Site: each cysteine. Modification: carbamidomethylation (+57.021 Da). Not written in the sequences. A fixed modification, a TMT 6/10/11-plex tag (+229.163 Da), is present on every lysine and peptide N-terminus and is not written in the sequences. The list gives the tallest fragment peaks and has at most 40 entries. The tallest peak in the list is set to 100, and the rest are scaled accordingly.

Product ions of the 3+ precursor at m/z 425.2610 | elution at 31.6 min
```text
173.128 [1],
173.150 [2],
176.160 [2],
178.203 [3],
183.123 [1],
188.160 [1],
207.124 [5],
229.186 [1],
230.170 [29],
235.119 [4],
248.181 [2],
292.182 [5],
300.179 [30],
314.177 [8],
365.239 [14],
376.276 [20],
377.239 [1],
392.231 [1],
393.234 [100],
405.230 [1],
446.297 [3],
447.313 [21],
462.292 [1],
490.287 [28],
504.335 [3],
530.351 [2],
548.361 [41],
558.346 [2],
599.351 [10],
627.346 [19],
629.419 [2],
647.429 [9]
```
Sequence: YPHVTAK
Confidence: 0.99
Alternative assignments: none close
PTMs: only the fixed ones; Elemental formula: C54[13C]8H98N12[15N]2O14; Intensity explained: 84%; Bonds covered: 6 of 6; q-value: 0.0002; Measured neutral mass: 1272.761 Da; Residues whose order the peaks leave open: none
Explained peaks: 376.276 y1, 447.313 y2, 548.361 y3, 647.429 y4, 393.234 b1, 490.287 b2, 627.346 b3, 314.177 b3 2+, 530.351 y3-H2O, 629.419 y4-H2O, 405.230 b5-H2O 2+, 365.239 a1, 462.292 a2, 599.351 a3, 207.124 int. PH-CO, 235.119 int. PH, 230.170 tag ion

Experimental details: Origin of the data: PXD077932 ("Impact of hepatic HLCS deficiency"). The sample derives from Mus musculus. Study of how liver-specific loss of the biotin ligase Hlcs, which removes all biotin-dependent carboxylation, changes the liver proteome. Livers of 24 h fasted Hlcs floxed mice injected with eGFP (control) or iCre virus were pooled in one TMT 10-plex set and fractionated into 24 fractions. Sample details: run type: fraction series; material: liver; genotype: Hlcs floxed; time: 24 h fasted; tmt mix: eGFP-injected control and iCre-injected Hlcs liver knockout; fraction: 7. Proteins were cut into peptides with trypsin. Fragmentation was carried out by HCD, with Orbitrap Fusion Lumos as the instrument.